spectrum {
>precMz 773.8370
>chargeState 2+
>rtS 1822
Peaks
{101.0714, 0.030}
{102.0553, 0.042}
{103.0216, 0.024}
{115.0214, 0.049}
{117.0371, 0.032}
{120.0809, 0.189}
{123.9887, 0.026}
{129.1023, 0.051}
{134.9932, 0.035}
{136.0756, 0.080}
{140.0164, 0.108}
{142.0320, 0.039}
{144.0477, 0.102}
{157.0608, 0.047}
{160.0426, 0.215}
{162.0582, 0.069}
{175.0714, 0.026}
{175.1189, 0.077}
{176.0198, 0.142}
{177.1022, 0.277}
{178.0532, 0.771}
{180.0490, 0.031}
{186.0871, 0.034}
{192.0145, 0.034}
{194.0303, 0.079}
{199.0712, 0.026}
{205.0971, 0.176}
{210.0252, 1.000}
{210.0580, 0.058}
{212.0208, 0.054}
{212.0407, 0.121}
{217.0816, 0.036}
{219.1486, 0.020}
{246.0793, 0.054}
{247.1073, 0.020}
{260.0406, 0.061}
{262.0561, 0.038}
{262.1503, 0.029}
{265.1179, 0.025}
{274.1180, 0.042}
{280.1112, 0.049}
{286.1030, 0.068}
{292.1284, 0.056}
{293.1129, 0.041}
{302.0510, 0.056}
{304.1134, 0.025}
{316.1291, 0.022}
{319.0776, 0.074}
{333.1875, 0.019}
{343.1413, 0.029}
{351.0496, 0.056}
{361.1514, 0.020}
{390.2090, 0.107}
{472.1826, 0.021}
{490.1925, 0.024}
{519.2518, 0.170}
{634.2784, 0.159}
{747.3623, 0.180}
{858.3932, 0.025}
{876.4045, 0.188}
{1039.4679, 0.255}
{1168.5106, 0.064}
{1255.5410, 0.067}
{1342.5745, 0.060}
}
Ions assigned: 175.1189 -> y1 | 262.1503 -> y2 | 333.1875 -> y3 | 390.2090 -> y4 | 519.2518 -> y5 | 634.2784 -> y6 | 747.3623 -> y7 | 876.4045 -> y8 | 1039.4679 -> y9 | 1168.5106 -> y10 | 1255.5410 -> y11 | 1342.5745 -> y12 | 205.0971 -> b2 | 292.1284 -> b3 | 858.3932 -> y8-H2O | 274.1180 -> b3-H2O | 361.1514 -> b4-H2O | 490.1925 -> b5-H2O | 177.1022 -> a2 | 286.1030 -> internal SSE-H2O | 304.1134 -> internal SSE | 102.0553 -> imm(E) | 120.0809 -> imm(F) | 136.0756 -> imm(Y)
Sequence: GFSSEYEIDEGASR, probability 0.99
Modified residues: none | Calculated monoisotopic mass: 1545.6583 Da | Error: +0.7 ppm | Explained intensity: 39% | Backbone bonds with an ion: 12 of 13 | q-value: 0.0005 | Order not shown by the fragments: G1-F2

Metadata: Sampled organism(s): Macrostomum lignano. Recorded for this sample: strain: DV1; material: adhesive footprints. Proteins were digested with trypsin. How were the spectra acquired? On Q Exactive, using HCD.